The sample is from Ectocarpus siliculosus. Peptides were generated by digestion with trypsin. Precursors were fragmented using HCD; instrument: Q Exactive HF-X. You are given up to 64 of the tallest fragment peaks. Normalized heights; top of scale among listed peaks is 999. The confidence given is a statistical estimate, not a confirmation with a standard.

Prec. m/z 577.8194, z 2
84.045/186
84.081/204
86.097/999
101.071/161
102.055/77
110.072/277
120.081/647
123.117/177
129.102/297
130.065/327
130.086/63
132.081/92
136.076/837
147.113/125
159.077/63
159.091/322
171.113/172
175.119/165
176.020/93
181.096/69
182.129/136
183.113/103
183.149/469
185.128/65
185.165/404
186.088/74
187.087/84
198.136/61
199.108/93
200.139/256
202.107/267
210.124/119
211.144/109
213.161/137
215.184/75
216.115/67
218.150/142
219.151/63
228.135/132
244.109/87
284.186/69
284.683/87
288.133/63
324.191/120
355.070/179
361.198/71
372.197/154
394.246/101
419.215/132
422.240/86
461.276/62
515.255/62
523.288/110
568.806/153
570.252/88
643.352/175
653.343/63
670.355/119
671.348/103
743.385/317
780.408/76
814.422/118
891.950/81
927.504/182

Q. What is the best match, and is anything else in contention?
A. QVLAPGVEWR
Assignment confidence: confident

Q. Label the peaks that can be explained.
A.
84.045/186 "E-H2O immonium"
84.081/204 "none"
86.097/999 "L/I immonium"
101.071/161 "a1"
102.055/77 "E immonium"
110.072/277 "none"
120.081/647 "none"
123.117/177 "none"
129.102/297 "none"
130.065/327 "none"
130.086/63 "none"
132.081/92 "none"
136.076/837 "none"
147.113/125 "none"
159.077/63 "none"
159.091/322 "W immonium"
171.113/172 "none"
175.119/165 "y1"
176.020/93 "none"
181.096/69 "none"
182.129/136 "none"
183.113/103 "none"
183.149/469 "none"
185.128/65 "none"
185.165/404 "none"
186.088/74 "none"
187.087/84 "none"
198.136/61 "none"
199.108/93 "none"
200.139/256 "a2"
202.107/267 "none"
210.124/119 "b2-H2O"
211.144/109 "none"
213.161/137 "none"
215.184/75 "none"
216.115/67 "none"
218.150/142 "none"
219.151/63 "none"
228.135/132 "b2"
244.109/87 "none"
284.186/69 "none"
284.683/87 "none"
288.133/63 "none"
324.191/120 "b3-NH3"
355.070/179 "none"
361.198/71 "y2"
372.197/154 "y6²⁺"
394.246/101 "b4-H2O"
419.215/132 "none"
422.240/86 "none"
461.276/62 "none"
515.255/62 "none"
523.288/110 "none"
568.806/153 "none"
570.252/88 "none"
643.352/175 "none"
653.343/63 "none"
670.355/119 "none"
671.348/103 "none"
743.385/317 "y6"
780.408/76 "none"
814.422/118 "y7"
891.950/81 "none"
927.504/182 "y8"
Likely co-fragmented peptide: TPPAGVFYQGWSATPIANGSLGHDIHHPRGDAK, charge 6, m/z 576.62; its peaks: y1 147.113, b2 199.108, y2 218.150, b6 523.288, y6 643.352, b7 670.355, y7 780.408